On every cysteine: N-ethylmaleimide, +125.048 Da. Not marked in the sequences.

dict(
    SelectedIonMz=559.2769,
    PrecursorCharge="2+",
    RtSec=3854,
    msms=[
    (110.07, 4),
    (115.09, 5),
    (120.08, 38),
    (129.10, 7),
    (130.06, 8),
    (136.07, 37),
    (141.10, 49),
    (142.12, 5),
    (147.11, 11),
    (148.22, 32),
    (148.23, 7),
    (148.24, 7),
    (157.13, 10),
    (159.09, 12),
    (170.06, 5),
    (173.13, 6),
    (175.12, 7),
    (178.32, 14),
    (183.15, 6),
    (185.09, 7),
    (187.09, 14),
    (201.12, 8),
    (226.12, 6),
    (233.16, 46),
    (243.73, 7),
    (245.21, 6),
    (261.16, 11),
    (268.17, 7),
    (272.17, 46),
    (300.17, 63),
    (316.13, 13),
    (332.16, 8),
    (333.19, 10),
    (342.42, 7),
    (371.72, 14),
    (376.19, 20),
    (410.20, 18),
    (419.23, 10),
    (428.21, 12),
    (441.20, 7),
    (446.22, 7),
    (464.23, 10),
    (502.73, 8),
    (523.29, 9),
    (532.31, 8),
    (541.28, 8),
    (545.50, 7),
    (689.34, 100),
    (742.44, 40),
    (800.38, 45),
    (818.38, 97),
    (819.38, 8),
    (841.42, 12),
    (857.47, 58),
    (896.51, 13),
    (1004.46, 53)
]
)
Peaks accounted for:
147.11,y1 +K
333.19,y2 +W
464.23,y3 +M
689.34,y5 +PQ
818.38,y6 +E
1004.46,y7 +W
502.73,y7^2
300.17,b2 +IW
129.10,y1-H2O
446.22,y3-H2O
800.38,y6-H2O
272.17,a2
226.12,internal-PQ
316.13,internal-WE
159.09,immonium W
Call: IWEPQMWK, probability 98%
PTMs: none
Formula: C54H76N12O12S
Theoretical neutral mass: 1116.5426 Da
Precursor error: -3.0 ppm
Intensity explained: 44%
Backbone bonds with an ion: 6 of 7
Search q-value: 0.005
Measured neutral mass: 1116.539 Da
Order not shown by the fragments: P4-Q5

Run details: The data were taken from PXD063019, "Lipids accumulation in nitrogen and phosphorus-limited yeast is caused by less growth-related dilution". The study's record names Yarrowia lipolytica and Rhodotorula toruloides. Sample details: strain: IFO0880; material: cells; method: label-free data-dependent acquisition, Orbitrap Fusion Lumos. Cleavage enzyme: trypsin. Tandem mass spectra were obtained by HCD.